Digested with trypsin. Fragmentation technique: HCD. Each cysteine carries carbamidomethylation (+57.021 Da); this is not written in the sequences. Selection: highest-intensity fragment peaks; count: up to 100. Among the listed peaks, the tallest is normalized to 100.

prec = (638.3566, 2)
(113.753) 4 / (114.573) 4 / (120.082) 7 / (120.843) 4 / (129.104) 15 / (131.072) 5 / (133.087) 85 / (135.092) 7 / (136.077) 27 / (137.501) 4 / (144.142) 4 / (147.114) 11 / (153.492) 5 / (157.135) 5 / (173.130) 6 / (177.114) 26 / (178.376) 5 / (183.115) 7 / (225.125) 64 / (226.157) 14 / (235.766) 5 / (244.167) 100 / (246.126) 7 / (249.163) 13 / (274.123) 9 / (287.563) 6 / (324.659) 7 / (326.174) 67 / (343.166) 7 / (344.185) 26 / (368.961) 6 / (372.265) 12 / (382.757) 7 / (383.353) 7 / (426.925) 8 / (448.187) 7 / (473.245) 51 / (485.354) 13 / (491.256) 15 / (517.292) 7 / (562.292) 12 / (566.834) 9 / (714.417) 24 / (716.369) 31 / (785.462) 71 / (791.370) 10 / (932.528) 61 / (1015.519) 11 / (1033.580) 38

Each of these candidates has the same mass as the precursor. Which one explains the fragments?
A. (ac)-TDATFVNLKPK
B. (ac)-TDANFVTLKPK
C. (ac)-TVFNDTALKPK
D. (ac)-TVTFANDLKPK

Answer: D, (ac)-TVTFANDLKPK. Series b and y, matched ions: 5 for A, 5 for B, 7 for C and 13 for D.

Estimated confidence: secure
Assignments: y2 at 244.167 | y7 at 785.462 | b3-H2O at 326.174 | b2-H2O at 225.125 | y8 at 932.528 | b4-H2O at 473.245 | y9 at 1033.580 | b3 at 344.185 | y6 at 714.417 | y1-H2O at 129.104 | b4 at 491.256 | y2-H2O at 226.157 | y4 at 485.354 | y3 at 372.265 | b5 at 562.292 | y1 at 147.114 | b9-NH3 at 1015.519 | b7 at 791.370 | y10 2+ at 566.834 | imm(F) at 120.082 | y9 2+ at 517.292 | int FAND at 448.187 | int NDL at 343.166